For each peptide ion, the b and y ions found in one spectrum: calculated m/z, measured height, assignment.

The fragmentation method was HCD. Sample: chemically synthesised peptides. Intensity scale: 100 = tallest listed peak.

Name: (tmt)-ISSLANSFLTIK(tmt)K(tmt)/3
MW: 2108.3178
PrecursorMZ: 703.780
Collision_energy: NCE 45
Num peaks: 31
343.254 71 b1+
367.270 5 y2++
376.276 81 y1+
423.812 9 y3++
430.286 54 b2+
474.336 13 y4++
517.318 100 b3+
530.878 7 y5++
604.413 5 y6++
630.402 100 b4+
647.929 4 y7++
701.440 89 b5+
704.950 4 y8++
733.534 50 y2+
740.469 3 y9++
815.482 59 b6+
840.527 4 y11++
846.618 24 y3+
867.532 1 b12++
884.043 2 y12++
902.514 47 b7+
947.665 38 y4+
1049.583 23 b8+
1060.749 18 y5+
1162.667 14 b9+
1207.818 8 y6+
1263.715 7 b10+
1294.850 6 y7+
1376.799 2 b11+
1408.893 5 y8+
1479.930 3 y9+

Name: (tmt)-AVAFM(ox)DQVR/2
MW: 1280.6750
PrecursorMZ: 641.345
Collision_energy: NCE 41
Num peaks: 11
175.119 80 y1+
274.187 9 y2+
301.207 85 b1+
400.276 73 b2+
402.246 100 y3+
471.313 94 b3+
517.273 16 y4+
618.381 63 b4+
765.417 4 b5+
880.444 3 b6+
882.414 1 y7+

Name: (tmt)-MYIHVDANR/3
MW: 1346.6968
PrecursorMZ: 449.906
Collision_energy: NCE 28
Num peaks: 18
175.119 10 y1+
287.651 2 y5++
289.162 2 y2+
356.180 46 y6++
360.199 36 y3+
361.211 14 b1+
387.712 91 b4++
437.246 11 b5++
475.226 91 y4+
494.254 3 y8++
494.760 20 b6++
524.274 53 b2+
530.278 4 b7++
574.294 89 y5+
587.300 3 b8++
637.358 100 b3+
711.353 14 y6+
774.417 7 b4+

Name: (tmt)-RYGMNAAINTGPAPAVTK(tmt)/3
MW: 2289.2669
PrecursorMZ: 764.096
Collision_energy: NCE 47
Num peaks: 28
303.682 3 b3++
369.202 4 b4++
372.744 3 y5++
376.276 64 y1+
386.271 13 b1+
426.223 60 b5++
461.742 54 b6++
477.323 100 y2+
497.261 63 b7++
549.335 2 b2+
553.803 12 b8++
576.392 48 y3+
606.356 4 b3+
610.824 20 b9++
647.429 33 y4+
661.348 3 b10++
689.859 2 b11++
737.397 5 b4+
738.385 3 b12++
744.482 44 y5+
815.519 5 y6+
851.440 17 b5+
912.572 2 y7+
922.477 15 b6+
969.593 1 y8+
993.514 21 b7+
1106.598 4 b8+
1220.641 4 b9+